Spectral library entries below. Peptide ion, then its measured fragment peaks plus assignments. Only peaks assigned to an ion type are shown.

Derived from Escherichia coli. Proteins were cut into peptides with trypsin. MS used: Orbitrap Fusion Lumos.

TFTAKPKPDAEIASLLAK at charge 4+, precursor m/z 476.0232
120.081 192 F immonium
129.102 226 y1-H2O
130.086 67 y1-NH3
147.113 197 y1
157.133 37 internal IA-CO
173.092 51 internal TA
185.128 37 internal IA
200.139 74 y2-H2O
201.086 48 internal AE
201.124 113 y2-NH3
213.087 49 internal PD
218.150 345 y2
221.128 999 a2
226.155 57 internal KP
249.123 363 b2
254.150 99 internal IAS-H2O
272.160 59 internal IAS
301.187 37 internal TAK
314.207 84 y3-NH3
331.234 338 y3
350.171 70 b3
385.245 101 internal IASL
403.197 79 b4-H2O
413.166 78 internal PDAE
444.318 136 y4
509.272 55 internal PKPDA
520.282 50 b10-H2O^2
531.350 558 y5
584.377 63 y6-H2O
584.803 120 b11-H2O^2
593.807 117 b11^2
602.387 379 y6
638.314 178 internal PKPDAE
641.345 42 b12-H2O^2
715.472 94 y7
How sure: near certain

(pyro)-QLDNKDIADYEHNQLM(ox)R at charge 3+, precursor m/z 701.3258
136.076 343 Y immonium
175.119 203 y1
197.128 233 a2
201.123 154 internal LD-CO
225.123 130 b2
229.118 115 internal LD
230.077 81 internal DN
258.156 85 y2-CH4SO
322.154 86 y2
371.240 113 y3-CH4SO
375.704 367 y6-CH4SO^2
407.703 589 y6^2
415.182 80 internal DIAD
435.239 126 y3
499.299 194 y4-CH4SO
521.757 264 y8-CH4SO^2
553.756 240 y8^2
563.297 168 y4
565.262 191 b5-NH3
579.269 144 y9-CH4SO^2
588.277 132 y14^3
611.270 147 y9^2
613.342 654 y5-CH4SO
614.789 301 y10-CH4SO^2
646.788 324 y10^2
677.340 472 y5
679.304 98 b6-H2O
679.992 999 p-CH4SO^3
680.289 150 b6-NH3
695.322 120 p-H2O^3
695.652 283 p-NH3^3
697.315 428 b6
713.316 79 b12^2
728.845 429 y12-CH4SO^2
750.401 468 y6-CH4SO
760.844 435 y12^2
770.340 114 b13^2
792.892 138 y13-CH4SO^2
810.400 204 b7
814.399 318 y6
824.890 141 y13^2
879.444 170 y7-CH4SO
881.439 78 b8
943.439 104 y7
979.441 80 b9-NH3
996.463 303 b9
1288.573 89 b11
How sure: near certain

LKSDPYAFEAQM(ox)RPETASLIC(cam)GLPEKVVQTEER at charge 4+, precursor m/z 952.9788
136.076 94 Y immonium
175.119 110 y1
199.107 51 internal PE-CO
227.102 108 internal PE
233.128 116 internal PY-CO
242.186 248 b2
261.123 81 internal PY
304.161 149 y2
329.218 110 b3
331.143 56 internal IC(cam)G
331.161 84 internal KSD
332.160 87 internal PYA
355.197 141 internal PEK
359.156 103 internal QTE
426.234 68 b4-H2O
444.245 434 b4
454.266 77 internal PEKV
494.775 137 y8^2
534.252 49 y4
607.822 464 y10^2
662.311 138 y5
761.378 266 y6
772.893 92 y13^2
775.397 50 b7
860.447 207 y7
936.979 86 p-CH4SO^4
937.229 171 p-CH4SO^4 isotope
937.480 198 p-CH4SO^4 2nd isotope
988.544 112 y8
1010.978 59 b18-H2O^2
1019.974 84 b18^2
1035.852 69 y27^3
1036.185 158 y27^3 isotope
1068.017 63 b19-NH3^2
1076.521 142 b19^2
1117.587 127 y9
1122.555 258 b10
1189.906 174 y31^3
1197.613 53 y10-NH3
1214.637 999 y10
1298.133 58 b23^2
1384.745 101 y12
1544.773 146 y13
How sure: near certain

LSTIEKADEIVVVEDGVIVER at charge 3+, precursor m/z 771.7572
171.149 143 internal VV-CO
175.119 455 y1
187.071 102 internal AD
199.144 232 internal VV
201.123 135 b2
215.139 115 internal TI
284.159 89 b3-H2O
287.136 87 y2-NH3
304.161 87 y2
403.229 267 y3
516.313 418 y4
550.795 149 b10^2
600.333 162 b11^2
600.829 214 b11^2 isotope
615.383 114 y5
787.431 607 y7
898.464 99 y8-H2O
916.473 999 y8
987.499 662 b9
1015.543 860 y9
1100.585 703 b10
1114.613 539 y10
1199.653 392 b11
1298.716 175 b12
How sure: near certain